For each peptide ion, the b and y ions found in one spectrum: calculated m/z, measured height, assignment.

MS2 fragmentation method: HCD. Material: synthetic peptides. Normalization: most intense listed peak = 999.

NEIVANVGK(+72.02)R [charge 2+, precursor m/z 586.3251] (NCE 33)
175.119 268 y1
244.093 679 b2
357.177 439 b3
375.235 14 y2
432.257 164 y3
456.245 55 b4
531.325 93 y4
645.368 249 y5
716.405 749 y6
815.473 999 y7
928.557 441 y8

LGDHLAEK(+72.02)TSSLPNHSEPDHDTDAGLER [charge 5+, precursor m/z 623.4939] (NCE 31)
171.113 62 b2
175.119 673 y1
209.126 12 y3^2
212.103 120 b4^2
286.140 76 b3
304.162 131 y2
304.164 131 b6^2
368.685 55 b7^2
417.246 37 y3
423.199 323 b4
438.707 24 y8^2
442.230 23 b12^3
468.743 610 b8^2
474.267 263 y4
507.236 299 y9^2
519.267 313 b9^2
526.897 38 y14^3
536.283 303 b5
545.304 760 y5
562.783 87 b10^2
564.749 65 y10^2
564.912 17 y15^3
597.263 835 y16^3
607.320 572 b6
613.276 439 y11^2
634.957 451 y17^3
660.331 184 y6
663.968 290 y18^3
677.797 114 y12^2
692.979 999 y19^3
721.313 238 y13^2
726.661 302 y20^3
736.362 656 b7
761.379 519 y7
789.843 420 y14^2
793.367 83 y21^3
846.864 157 y15^2
876.406 521 y8
895.390 952 y16^2
899.739 62 b25^3
936.479 322 b8
943.441 54 y25^3
951.932 143 y17^2
995.448 197 y18^2
1013.465 50 y9
1037.526 85 b9
1089.488 58 y20^2
1124.558 5 b10
1128.492 14 y10
1211.590 36 b11
1225.544 116 y11
1354.587 33 y12
1441.619 94 y13

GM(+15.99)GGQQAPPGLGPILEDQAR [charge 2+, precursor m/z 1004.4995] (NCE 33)
175.119 63 y1
205.064 43 b2
246.156 10 y2
262.086 20 b3
319.107 15 b4
374.215 166 y3
447.166 38 b5
489.242 73 y4
575.224 12 b6
618.284 56 y5
633.346 50 y12^2
646.261 72 b7
681.872 352 y13^2
731.368 45 y6
941.505 79 y8
998.527 212 y9
1010.472 23 b11
1111.611 53 y10
1168.632 121 y11
1265.685 211 y12
1362.738 999 y13
1433.775 155 y14
1561.833 26 y15

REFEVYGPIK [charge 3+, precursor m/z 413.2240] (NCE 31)
143.579 2 b2^2
147.113 179 y1
179.128 32 y3^2
207.639 20 y4^2
260.197 27 y2
281.635 9 b4^2
286.151 124 b2
289.171 90 y5^2
331.169 6 b5^2
338.705 1 y6^2
357.250 184 y3
403.226 82 y7^2
414.271 787 y4
433.219 347 b3
489.738 1 b8^2
546.280 2 b9^2
562.262 999 b4
577.334 773 y5
661.330 454 b5
676.403 134 y6
805.445 8 y7
824.394 14 b6
881.415 35 b7

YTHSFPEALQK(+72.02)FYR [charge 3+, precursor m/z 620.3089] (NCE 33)
175.119 999 y1
243.129 56 y3^2
265.118 71 b2
338.182 298 y2
367.169 60 b6^2
402.177 111 b3
485.251 531 y3
489.209 90 b4
612.325 129 y9^2
636.278 224 b5
685.367 746 y4
813.425 799 y5
862.373 145 b7
926.509 237 y6
933.410 289 b8
997.547 154 y7
1126.589 133 y8